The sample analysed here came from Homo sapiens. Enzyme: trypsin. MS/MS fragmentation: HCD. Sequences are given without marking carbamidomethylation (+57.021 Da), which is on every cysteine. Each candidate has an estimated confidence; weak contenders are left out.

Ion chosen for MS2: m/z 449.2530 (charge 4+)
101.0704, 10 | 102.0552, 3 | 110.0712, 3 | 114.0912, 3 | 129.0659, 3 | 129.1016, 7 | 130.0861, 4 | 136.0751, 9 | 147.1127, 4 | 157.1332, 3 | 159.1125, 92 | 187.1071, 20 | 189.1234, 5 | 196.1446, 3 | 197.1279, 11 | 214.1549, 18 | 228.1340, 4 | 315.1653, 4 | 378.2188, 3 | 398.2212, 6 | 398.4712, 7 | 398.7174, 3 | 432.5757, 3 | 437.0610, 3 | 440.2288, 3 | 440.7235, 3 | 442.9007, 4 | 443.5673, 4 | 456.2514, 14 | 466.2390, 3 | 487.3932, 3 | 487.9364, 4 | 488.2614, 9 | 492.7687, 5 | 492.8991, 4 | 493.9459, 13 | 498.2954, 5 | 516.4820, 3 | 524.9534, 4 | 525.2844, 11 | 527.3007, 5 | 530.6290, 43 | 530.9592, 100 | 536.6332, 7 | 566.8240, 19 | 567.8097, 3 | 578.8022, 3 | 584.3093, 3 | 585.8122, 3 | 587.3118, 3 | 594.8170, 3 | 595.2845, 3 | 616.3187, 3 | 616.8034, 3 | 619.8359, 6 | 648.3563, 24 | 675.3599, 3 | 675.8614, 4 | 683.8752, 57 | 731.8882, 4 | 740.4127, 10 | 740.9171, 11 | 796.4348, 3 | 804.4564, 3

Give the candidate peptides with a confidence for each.
SVQIAYHRALQHRSK (high, 99%)

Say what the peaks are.
y1 +K at 147.11, y4 +HRS at 527.30, y8 2+ at 498.30, y9 2+ +H at 566.82, y9 3+ at 378.22, y10 2+ +Y at 648.36, y10 3+ at 432.58, y11 2+ +A at 683.88, y11 3+ at 456.25, y12 2+ +I at 740.41, y12 3+ at 493.95, y13 3+ +Q at 536.63, b2 +SV at 187.11, b3 +Q at 315.17, y1-H2O at 129.10, y1-NH3 at 130.09, y11-NH3 2+ at 675.36, a2 at 159.11, int. VQ at 228.13, immonium Q at 101.07, immonium H at 110.07, immonium Y at 136.08, y11-NH3 2+ M+1 at 675.86, y12 2+ M+1 at 740.92

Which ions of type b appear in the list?
b2 and b3.

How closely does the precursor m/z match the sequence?
The expected m/z is 449.2525, making the error +1.1 ppm.

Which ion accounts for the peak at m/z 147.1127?
The peak at m/z 147.1127 is y1: the last residue (K), charge 1+.

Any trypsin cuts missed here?
Yes: after R8 and R13 (2 in all).